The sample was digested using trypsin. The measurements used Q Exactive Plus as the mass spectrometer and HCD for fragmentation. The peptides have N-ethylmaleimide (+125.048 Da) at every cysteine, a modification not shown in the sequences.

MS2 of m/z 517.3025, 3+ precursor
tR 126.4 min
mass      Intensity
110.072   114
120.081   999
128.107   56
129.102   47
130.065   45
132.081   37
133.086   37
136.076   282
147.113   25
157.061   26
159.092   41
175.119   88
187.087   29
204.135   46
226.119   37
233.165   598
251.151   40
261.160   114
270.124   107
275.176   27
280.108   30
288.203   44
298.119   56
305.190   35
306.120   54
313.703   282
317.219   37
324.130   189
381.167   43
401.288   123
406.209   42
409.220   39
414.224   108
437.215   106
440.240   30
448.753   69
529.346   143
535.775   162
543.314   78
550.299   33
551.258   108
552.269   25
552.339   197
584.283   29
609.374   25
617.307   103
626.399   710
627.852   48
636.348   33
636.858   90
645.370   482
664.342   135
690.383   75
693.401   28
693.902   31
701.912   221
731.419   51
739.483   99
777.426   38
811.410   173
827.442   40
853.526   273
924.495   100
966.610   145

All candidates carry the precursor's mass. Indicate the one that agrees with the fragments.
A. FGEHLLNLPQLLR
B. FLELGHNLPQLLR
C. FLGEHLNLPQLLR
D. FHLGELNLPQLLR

Result: C, FLGEHLNLPQLLR.

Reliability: 99%
Assignments: y1 +R 175.119, y2 +L 288.203, y3 +L 401.288, y4 +Q 529.346, y5 +P 626.399, y5^2+ 313.703, y6 +L 739.483, y7 +N 853.526, y8 +L 966.610, y9^2+ +H 552.339, y11^2+ +GE 645.370, y12^2+ +L 701.912, b2 +FL 261.160, b5 +GEH 584.283, b7 +LN 811.410, b7^2+ 406.209, b8 +L 924.495, y5-NH3 609.374, y5-NH3^2+ 305.190, y11-NH3^2+ 636.858, y12-NH3^2+ 693.401, a2 233.165, internal PQ 226.119, internal HL 251.151, internal GEH-H2O 306.120, internal GEH 324.130, internal LGEH 437.215, Imm-H 110.072, Imm-F 120.081, y12-NH3^2+ isotope 693.902